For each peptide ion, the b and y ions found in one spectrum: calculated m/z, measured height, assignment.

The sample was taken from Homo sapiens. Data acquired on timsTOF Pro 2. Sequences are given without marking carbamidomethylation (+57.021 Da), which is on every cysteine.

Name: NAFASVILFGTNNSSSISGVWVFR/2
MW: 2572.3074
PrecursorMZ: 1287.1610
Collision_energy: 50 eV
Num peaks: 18
322.19 609 y2+
333.16 126 b3+
404.19 620 b4+
421.26 276 y3+
491.22 758 b5+
590.29 999 b6+
607.34 264 y4+
816.46 115 b8+
850.46 264 y7+
963.53 230 b9+
1020.55 402 b10+
1050.57 551 y9+
1137.61 678 y10+
1224.64 253 y11+
1338.68 321 y12+
1553.77 138 y14+
1610.78 115 b16+
1610.79 436 y15+

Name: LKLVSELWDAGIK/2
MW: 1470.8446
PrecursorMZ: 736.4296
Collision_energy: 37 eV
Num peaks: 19
242.19 843 b2+
317.22 364 y3+
355.27 541 b3+
388.26 749 y4+
454.34 114 b4+
503.28 219 y5+
541.37 593 b5+
670.41 468 b6+
689.36 999 y6+
783.50 395 b7+
802.45 323 y7+
931.49 114 y8+
969.58 104 b8+
1018.52 375 y9+
1084.60 312 b9+
1117.59 656 y10+
1212.66 260 b11+
1230.67 968 y11+
1325.75 520 b12+

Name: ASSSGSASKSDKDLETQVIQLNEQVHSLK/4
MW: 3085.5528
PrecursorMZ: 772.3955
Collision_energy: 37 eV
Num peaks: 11
333.14 999 b4+
356.21 571 y6++
477.19 775 b6+
484.29 265 y4+
583.36 571 y5+
768.43 520 y13++
840.46 398 y7+
889.92 102 b18++
946.47 336 b19++
954.50 367 y8+
1308.73 887 y11+

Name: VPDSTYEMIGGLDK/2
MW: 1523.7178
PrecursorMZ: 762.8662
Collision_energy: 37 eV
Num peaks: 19
262.14 381 y2+
312.16 355 b3+
375.22 171 y3+
399.19 131 b4+
432.25 315 y4+
489.27 880 y5+
500.24 999 b5+
602.35 526 y6+
663.30 289 b6+
733.39 868 y7+
862.43 408 y8+
923.38 171 b8+
1025.50 802 y9+
1126.54 145 y10+
1150.51 145 b11+
1213.58 486 y11+
1328.60 408 y12+
1378.62 723 b13+
1425.66 342 y13+

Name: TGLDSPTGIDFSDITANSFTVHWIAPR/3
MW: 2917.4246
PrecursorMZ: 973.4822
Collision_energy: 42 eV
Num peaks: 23
343.21 222 y3+
387.19 525 b4+
456.29 575 y4+
571.27 252 b6+
642.37 232 y5+
664.35 999 y11++
672.32 696 b7+
699.87 323 y12++
750.39 111 y13++
779.43 404 y6+
842.43 323 b9+
864.45 101 y15++
878.50 272 y7+
907.96 525 y16++
979.55 363 y8+
981.50 242 y17++
1039.01 656 y18++
1095.55 252 y19++
1124.06 101 y20++
1191.55 121 b12+
1288.62 222 b24++
1327.69 222 y11+
1499.78 787 y13+

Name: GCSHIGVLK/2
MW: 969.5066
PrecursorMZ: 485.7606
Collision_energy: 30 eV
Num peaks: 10
260.20 688 y2+
359.27 644 y3+
442.15 599 b4+
529.37 666 y5+
555.23 999 b5+
612.26 910 b6+
666.43 266 y6+
711.32 222 b7+
753.46 266 y7+
824.41 755 b8+

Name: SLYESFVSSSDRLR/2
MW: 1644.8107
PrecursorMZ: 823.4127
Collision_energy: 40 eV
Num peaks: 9
288.20 674 y2+
444.30 651 y3+
580.26 697 b5+
733.40 581 y6+
820.43 256 y7+
826.40 999 b7+
913.43 279 b8+
1202.52 534 b11+
1282.64 581 y11+

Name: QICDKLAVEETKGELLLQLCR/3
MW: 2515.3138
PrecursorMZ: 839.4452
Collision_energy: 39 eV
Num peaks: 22
335.15 955 y2+
448.23 999 y3+
576.29 382 y4+
644.32 705 b11++
645.30 808 b5+
665.88 382 y11++
689.38 309 y5+
758.39 353 b6+
801.40 543 b14++
802.46 749 y6+
879.97 749 y15++
915.54 294 y7+
936.52 309 y16++
1000.56 911 y17++
1044.59 705 y8+
1058.08 147 y18++
1101.61 176 y9+
1138.09 338 y19++
1186.58 147 b10+
1229.70 646 y10+
1287.62 500 b11+
1330.75 397 y11+

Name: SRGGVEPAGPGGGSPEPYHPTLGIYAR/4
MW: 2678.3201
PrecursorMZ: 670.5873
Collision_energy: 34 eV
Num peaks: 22
406.21 651 b9++
445.76 651 y8++
457.25 236 b5+
522.30 112 y4+
579.32 505 y5+
586.29 763 b6+
644.35 180 y11++
683.35 517 b7+
692.41 247 y6+
708.87 292 y12++
754.38 517 b8+
757.39 920 y13++
793.46 247 y7+
800.91 303 y14++
811.41 999 b9+
829.42 730 y15++
857.93 303 y16++
886.44 123 y17++
890.51 494 y8+
1027.57 674 y9+
1287.68 123 y11+
1513.78 281 y13+

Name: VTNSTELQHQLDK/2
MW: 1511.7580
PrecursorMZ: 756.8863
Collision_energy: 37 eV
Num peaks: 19
201.12 174 b2+
262.14 168 y2+
315.17 297 b3+
375.22 71 y3+
402.20 64 b4+
503.28 316 y4+
632.29 64 b6+
640.34 748 y5+
745.37 77 b7+
768.40 999 y6+
873.43 174 b8+
881.48 374 y7+
1010.49 71 b9+
1010.53 187 y8+
1111.57 271 y9+
1138.55 342 b10+
1198.61 342 y10+
1251.63 155 b11+
1312.65 239 y11+

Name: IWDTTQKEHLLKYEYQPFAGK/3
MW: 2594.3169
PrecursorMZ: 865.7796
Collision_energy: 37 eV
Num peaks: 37
204.13 976 y2+
300.17 494 b2+
415.20 528 b3+
422.24 126 y4+
516.25 368 b4+
519.29 551 y5+
570.28 758 b9++
615.81 482 y10++
626.82 620 b10++
647.35 264 y6+
672.35 655 y11++
683.36 505 b11++
728.90 459 y12++
747.41 999 b12++
797.42 953 y13++
810.41 310 y7+
828.94 333 b13++
861.95 287 y14++
873.45 138 b7+
893.46 471 b14++
939.46 321 y8+
974.99 321 b15++
990.02 574 y16++
1039.02 482 b16++
1040.55 126 y17++
1087.55 253 b17++
1091.07 689 y18++
1102.52 919 y9+
1139.55 310 b9+
1148.58 758 y19++
1161.08 666 b18++
1196.60 586 b19++
1225.11 115 b20++
1230.62 655 y10+
1241.62 402 y20++
1252.63 321 b10+
1365.72 712 b11+

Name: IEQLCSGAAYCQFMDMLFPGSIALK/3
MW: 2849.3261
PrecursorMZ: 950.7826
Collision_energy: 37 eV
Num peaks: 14
371.19 430 b3+
588.37 169 y6+
644.31 169 b5+
685.42 830 y7+
788.36 999 b7+
832.49 369 y8+
930.43 154 b9+
945.58 184 y9+
1076.62 415 y10+
1093.50 154 b10+
1184.04 323 y21++
1191.64 507 y11+
1322.68 384 y12+
1469.75 169 y13+

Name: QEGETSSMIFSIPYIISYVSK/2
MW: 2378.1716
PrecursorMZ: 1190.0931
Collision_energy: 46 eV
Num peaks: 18
333.21 500 y3+
444.17 839 b4+
496.28 240 y4+
545.22 779 b5+
583.31 480 y5+
632.25 739 b6+
696.39 899 y6+
719.28 939 b7+
809.48 539 y7+
963.41 200 b9+
1069.59 879 y9+
1182.68 519 y10+
1197.51 999 b11+
1269.71 200 y11+
1310.59 440 b12+
1416.78 619 y12+
1529.86 999 y13+
1660.90 919 y14+